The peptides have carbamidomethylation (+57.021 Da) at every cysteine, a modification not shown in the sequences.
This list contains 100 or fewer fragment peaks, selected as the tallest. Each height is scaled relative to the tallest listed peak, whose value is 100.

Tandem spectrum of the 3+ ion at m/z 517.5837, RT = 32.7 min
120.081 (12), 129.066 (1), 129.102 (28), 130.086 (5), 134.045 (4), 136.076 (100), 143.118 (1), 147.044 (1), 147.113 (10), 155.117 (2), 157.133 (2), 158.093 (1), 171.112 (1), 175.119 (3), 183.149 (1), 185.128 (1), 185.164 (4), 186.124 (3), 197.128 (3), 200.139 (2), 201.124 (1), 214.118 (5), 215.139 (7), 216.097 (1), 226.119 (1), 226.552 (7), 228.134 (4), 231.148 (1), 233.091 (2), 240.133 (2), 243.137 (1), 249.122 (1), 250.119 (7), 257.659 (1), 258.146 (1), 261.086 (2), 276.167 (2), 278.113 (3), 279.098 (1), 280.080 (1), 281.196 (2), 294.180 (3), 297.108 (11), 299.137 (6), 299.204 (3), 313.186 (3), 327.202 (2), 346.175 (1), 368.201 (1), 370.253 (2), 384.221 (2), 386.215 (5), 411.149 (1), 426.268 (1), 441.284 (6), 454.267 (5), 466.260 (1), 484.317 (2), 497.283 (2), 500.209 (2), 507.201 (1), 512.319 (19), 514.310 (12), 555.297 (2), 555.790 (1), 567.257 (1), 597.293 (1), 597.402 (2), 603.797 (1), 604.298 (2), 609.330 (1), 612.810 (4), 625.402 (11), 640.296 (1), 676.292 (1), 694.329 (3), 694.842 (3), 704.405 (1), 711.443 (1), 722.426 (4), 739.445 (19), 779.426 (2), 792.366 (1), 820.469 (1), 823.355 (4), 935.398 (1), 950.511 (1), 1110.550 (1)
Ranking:
1. YYDSDKDLEKFK - almost certain, 99%
Molecular formula: C71H103N15O24
Precursor error: -0.5 ppm
Bond coverage: 8 of 11
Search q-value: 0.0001
Organism: Fervidobacterium pennivorans
Neutral mass: 1549.729 Da
Fragment matches:
ion	m/z
imm(F)	120.081
y1-H2O	129.102
y1-NH3	130.086
imm(Y)	136.076
y1	147.113
y4 2+	276.167
y2	294.180
a2	299.137
y7 2+	454.267
y9 2+	555.297
y10-H2O 2+	603.797
y10-NH3 2+	604.298
y10 2+	612.810
y11 2+	694.329
y6	779.426

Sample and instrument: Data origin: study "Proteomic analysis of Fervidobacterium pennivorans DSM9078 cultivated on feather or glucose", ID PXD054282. The sample was prepared from Fervidobacterium pennivorans DSM 9078. Sample conditions: strain: DSM 9078; genome: CP003260. Digestion was done with trypsin. Acquisition was done on Orbitrap Exploris 480.